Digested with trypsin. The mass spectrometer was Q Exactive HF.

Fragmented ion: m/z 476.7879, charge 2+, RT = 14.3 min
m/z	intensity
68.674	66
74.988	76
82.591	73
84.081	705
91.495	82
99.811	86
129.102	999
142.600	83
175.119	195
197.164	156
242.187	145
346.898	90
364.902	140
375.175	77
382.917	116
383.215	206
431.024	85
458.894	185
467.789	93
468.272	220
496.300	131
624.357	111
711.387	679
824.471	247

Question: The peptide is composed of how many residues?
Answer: Length: 8 residues.

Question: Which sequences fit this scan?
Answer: KLSQLAHR
Reliability: 0.99
Other possibilities: none found

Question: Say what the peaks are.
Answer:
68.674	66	?
74.988	76	?
82.591	73	?
84.081	705	immonium K-NH3
91.495	82	?
99.811	86	?
129.102	999	?
142.600	83	?
175.119	195	y1
197.164	156	?
242.187	145	b2
346.898	90	?
364.902	140	?
375.175	77	?
382.917	116	?
383.215	206	y3
431.024	85	?
458.894	185	?
467.789	93	?
468.272	220	p-NH3++
496.300	131	y4
624.357	111	y5
711.387	679	y6
824.471	247	y7

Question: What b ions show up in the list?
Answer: b2.

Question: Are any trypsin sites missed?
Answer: The chain stayed uncut after K1, which makes 1.

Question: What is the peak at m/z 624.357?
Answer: The peak at m/z 624.357 comes from y5, that is, the last 5 residues (QLAHR), charge 1+.